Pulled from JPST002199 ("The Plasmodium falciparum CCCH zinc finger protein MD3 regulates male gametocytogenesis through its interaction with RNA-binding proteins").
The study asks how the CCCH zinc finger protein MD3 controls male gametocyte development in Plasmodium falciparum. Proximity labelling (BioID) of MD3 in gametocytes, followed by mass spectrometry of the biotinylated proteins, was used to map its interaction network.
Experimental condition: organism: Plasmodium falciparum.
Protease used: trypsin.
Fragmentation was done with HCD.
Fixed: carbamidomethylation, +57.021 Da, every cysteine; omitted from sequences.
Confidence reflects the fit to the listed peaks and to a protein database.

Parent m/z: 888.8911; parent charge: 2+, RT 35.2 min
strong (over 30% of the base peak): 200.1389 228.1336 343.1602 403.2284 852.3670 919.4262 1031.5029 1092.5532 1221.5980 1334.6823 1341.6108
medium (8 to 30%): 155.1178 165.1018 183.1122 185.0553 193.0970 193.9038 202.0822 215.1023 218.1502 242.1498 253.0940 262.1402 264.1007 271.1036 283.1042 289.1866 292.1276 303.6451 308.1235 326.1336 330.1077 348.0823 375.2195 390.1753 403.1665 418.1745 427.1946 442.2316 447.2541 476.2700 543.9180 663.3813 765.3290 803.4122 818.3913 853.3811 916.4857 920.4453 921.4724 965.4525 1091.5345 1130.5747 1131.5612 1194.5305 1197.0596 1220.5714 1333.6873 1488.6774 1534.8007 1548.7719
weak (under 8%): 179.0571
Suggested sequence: NSSFFDNISCETLDK
Confidence in the match: 99%
Chemical formula: C75H113N19O29S; Theoretical neutral mass: 1775.7672 Da; Error: +0.2 ppm; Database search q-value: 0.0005; Neutral mass: 1775.768 Da; Stretches of unproven order: N1-S2, D6-N7, C10-E11, D14-K15
Peak labels: 185.0553 is b2-NH3, 202.0822 is b2, 262.1402 is y2, 271.1036 is b3-H2O, 343.1602 is internal DNI, 375.2195 is y3, 418.1745 is b4-H2O, 476.2700 is y4, 765.3290 is y6, 852.3670 is y7, 853.3811 is y7 M+1, 965.4525 is y8, 1194.5305 is y10, 1341.6108 is y11, 1488.6774 is y12